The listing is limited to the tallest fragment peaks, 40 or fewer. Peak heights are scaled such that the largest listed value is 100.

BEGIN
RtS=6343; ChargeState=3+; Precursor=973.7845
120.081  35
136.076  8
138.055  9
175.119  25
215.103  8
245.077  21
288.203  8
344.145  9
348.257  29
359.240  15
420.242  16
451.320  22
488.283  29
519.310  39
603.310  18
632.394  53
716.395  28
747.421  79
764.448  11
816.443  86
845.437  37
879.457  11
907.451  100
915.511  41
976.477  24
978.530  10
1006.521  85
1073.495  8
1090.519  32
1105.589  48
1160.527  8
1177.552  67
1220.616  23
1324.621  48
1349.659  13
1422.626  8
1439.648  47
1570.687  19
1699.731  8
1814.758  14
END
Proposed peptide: [TMTpro]-DVLDC[Carbamidomethyl]VVDEMDFSNMELDEALR 99%
Modifications: a TMTpro tag on the N-terminus and carbamidomethylation on C5 | Calculated monoisotopic mass: 2918.3309 Da | Mass error: +0.3 ppm | Bond coverage: 21 of 21 | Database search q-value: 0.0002 | Taxon: Rattus norvegicus | Precursor neutral mass: 2918.332 Da
Identified fragments: 120.081 -> imm F; 175.119 -> y_1; 215.103 -> int. VD; 245.077 -> int. DE; 288.203 -> y_2; 344.145 -> int. VDE; 359.240 -> y_3; 420.242 -> b_1; 488.283 -> y_4; 519.310 -> b_2; 603.310 -> y_5; 632.394 -> b_3; 716.395 -> y_6; 747.421 -> b_4; 845.437 -> y_7; 879.457 -> a_5; 907.451 -> b_5; 976.477 -> y_8; 978.530 -> a_6; 1006.521 -> b_6; 1073.495 -> y_9-NH3; 1090.519 -> y_9; 1105.589 -> b_7; 1160.527 -> y_10-NH3; 1177.552 -> y_10; 1220.616 -> b_8; 1324.621 -> y_11; 1349.659 -> b_9; 1422.626 -> y_12-NH3; 1439.648 -> y_12; 1570.687 -> y_13; 1699.731 -> y_14; 1814.758 -> y_15

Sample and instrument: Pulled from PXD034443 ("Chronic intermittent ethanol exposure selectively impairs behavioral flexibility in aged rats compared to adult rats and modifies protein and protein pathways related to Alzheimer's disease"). Sample from Rattus norvegicus. Conditions of this sample: material: hippocampus; time: young adult (8 weeks old at start); tmt mix: ethanol gavage and water gavage rats; fraction: 11. Protein cleavage by trypsin. MS/MS acquired on Q Exactive HF.